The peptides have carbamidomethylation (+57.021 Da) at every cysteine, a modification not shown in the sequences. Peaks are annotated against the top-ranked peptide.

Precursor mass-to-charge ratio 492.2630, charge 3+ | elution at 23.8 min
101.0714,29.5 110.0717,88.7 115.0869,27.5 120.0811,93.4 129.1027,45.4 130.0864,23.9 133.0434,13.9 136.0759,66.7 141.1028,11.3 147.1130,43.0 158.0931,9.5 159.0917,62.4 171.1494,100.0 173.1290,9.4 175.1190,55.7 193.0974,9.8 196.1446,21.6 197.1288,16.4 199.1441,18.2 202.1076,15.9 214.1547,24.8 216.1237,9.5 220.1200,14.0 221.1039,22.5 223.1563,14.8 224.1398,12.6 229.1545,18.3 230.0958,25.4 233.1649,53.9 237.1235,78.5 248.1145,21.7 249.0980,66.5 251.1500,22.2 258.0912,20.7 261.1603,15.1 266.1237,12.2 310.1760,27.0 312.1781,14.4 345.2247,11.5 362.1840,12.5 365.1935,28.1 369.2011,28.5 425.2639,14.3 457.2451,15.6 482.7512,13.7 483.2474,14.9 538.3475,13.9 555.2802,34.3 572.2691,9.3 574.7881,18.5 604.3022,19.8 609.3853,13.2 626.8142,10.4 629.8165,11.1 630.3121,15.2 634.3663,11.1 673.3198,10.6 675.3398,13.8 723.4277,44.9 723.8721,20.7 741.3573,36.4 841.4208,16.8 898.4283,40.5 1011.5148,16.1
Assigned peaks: y1+ at 147.1130 | y2+ at 310.1760 | y3+ at 457.2451 | y4+ at 572.2691 | y5+ at 673.3198 | y8+ at 898.4283 | y9+ at 1011.5148 | y10++ at 574.7881 | b2+ at 199.1441 | b6+ at 634.3663 | y1-H2O+ at 129.1027 | y1-NH3+ at 130.0864 | y11-H2O++ at 629.8165 | y11-NH3++ at 630.3121 | a2+ at 171.1494 | int VQH at 365.1935 | immonium Q at 101.0714 | immonium H at 110.0717 | immonium F at 120.0811 | immonium Y at 136.0759
Possible identities:
  VVQHLGPATDFYK | very high
Modifications: none
Theoretical neutral mass: 1473.7616 Da
Bond coverage: 10 of 12
Organism: Homo sapiens

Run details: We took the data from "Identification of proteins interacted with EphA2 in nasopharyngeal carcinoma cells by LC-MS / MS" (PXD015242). Material from Homo sapiens was analysed. Conditions of this sample: strain: 5-8F nasopharyngeal carcinoma cell line; material: cell lysate; health: nasopharyngeal carcinoma; extract: anti-EphA2 co-immunoprecipitate, SDS-PAGE in-gel tryptic digest. Enzyme: trypsin. Spectra were acquired by HCD fragmentation; the instrument was Q Exactive.